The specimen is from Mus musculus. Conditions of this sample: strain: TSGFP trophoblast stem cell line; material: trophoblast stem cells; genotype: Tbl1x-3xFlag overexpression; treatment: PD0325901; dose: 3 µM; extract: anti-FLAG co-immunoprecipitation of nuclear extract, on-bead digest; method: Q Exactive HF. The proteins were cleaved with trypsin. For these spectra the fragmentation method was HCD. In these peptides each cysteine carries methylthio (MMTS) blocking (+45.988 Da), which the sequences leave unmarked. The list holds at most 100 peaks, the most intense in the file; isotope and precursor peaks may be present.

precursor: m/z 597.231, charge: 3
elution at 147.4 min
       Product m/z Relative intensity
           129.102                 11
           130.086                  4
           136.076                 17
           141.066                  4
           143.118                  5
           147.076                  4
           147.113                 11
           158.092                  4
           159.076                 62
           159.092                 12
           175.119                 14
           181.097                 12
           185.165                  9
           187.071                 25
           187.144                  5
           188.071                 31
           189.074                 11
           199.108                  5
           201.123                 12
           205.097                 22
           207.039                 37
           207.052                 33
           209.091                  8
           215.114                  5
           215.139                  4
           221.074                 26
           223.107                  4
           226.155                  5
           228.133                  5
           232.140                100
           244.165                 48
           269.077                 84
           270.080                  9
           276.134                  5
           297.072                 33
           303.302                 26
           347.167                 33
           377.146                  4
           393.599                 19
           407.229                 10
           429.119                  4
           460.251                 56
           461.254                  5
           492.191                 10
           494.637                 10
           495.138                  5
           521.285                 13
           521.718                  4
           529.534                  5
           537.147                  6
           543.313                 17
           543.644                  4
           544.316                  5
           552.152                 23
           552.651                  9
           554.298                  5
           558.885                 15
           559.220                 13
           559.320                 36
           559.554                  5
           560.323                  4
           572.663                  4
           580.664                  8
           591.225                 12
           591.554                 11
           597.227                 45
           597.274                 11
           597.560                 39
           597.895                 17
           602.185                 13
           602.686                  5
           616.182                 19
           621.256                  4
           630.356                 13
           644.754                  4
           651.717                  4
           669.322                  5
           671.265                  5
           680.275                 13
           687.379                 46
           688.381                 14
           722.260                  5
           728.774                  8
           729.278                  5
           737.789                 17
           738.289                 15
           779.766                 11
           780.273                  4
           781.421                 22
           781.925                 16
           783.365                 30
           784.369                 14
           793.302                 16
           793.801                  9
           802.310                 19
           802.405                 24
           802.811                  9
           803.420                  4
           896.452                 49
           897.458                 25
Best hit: DAEDAMDAMDGAVLDGR, carrying a potassium ion in place of a proton (+37.956 Da) at an undetermined site (prob. 0.90)
From protein: Serine/arginine-rich splicing factor 2 (Srsf2, Q62093); Species: Mus musculus; Precursor neutral mass: 1788.671 Da
Fragment matches: 158.092 (y1-NH3) | 159.076 (a2) | 175.119 (y1) | 187.071 (b2) | 215.114 (y2-NH3) | 228.133 (int(GAV)) | 232.140 (y2) | 347.167 (y3) | 460.251 (y4) | 461.254 (y4 M+1) | 492.191 (y14^3+) | 558.885 (y16^3+) | 559.220 (y16^3+ M+1) | 559.320 (y5) | 559.554 (y16^3+ M+2) | 560.323 (y5 M+1) | 591.225 (prec-H2O^3+) | 597.227 (prec^3+) | 597.560 (prec^3+ M+1) | 597.895 (prec^3+ M+2) | 630.356 (y6) | 644.754 (y12^2+) | 671.265 (y13-H2O^2+) | 680.275 (y13^2+) | 687.379 (y7) | 688.381 (y7 M+1) | 737.789 (y14^2+) | 738.289 (y14^2+ M+1) | 793.302 (y15-H2O^2+) | 793.801 (y15-H2O^2+ M+1) | 802.310 (y15^2+) | 802.405 (y8) | 802.811 (y15^2+ M+1)